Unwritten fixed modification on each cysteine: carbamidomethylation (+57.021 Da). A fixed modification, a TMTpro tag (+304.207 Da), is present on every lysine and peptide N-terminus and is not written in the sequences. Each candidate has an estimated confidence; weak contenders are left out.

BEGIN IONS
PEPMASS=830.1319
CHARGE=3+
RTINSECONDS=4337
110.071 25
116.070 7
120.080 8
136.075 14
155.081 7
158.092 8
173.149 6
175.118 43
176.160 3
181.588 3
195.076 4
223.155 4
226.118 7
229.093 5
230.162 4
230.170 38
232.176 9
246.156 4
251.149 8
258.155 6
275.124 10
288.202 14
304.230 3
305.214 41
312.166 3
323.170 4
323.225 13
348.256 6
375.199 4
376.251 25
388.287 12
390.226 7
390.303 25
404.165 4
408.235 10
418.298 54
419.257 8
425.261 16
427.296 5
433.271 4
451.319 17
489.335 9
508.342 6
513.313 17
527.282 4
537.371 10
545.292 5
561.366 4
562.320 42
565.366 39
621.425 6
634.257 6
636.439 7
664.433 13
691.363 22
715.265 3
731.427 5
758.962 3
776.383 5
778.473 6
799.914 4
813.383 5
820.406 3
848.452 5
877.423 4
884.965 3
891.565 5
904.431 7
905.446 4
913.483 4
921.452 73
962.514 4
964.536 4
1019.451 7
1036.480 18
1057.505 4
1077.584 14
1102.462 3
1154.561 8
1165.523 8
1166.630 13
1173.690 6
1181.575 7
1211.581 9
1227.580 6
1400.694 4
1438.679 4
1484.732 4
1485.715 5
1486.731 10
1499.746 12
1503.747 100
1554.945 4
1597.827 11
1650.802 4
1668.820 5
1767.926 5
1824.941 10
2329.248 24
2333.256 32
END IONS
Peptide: IFVGGIKEDTEEHHLR (possible) or LFVGGIKEDTEEHHLR (possible)
I/L variants: identical fragment masses.
Neutral mass: 2487.374 Da
Peak labels (first sequence):
Imm-H 110.071
Imm-F 120.080
y1-NH3 158.092
y1 175.118
internal HL-CO 223.155
internal HL 251.149
internal HH 275.124
y2 288.202
intact tag 305.214
a1 390.303
internal EHH 404.165
y3-NH3 408.235
b1 418.298
y3 425.261
a2 537.371
y4-NH3 545.292
y4 562.320
b2 565.366
a3 636.439
b3 664.433
y5 691.363
b5 778.473
y6 820.406
b6 891.565
y7-NH3 904.431
y7 921.452
y14 2+ 962.514
y8-NH3 1019.451
y8 1036.480
y9 1165.523
y10 1597.827
y12 1767.926
y13 1824.941

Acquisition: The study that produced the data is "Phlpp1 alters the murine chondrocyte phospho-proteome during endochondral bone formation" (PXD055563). The origin of the sample is Mus musculus. Cleaved with trypsin. Measurements were performed with Orbitrap Fusion Lumos as the instrument.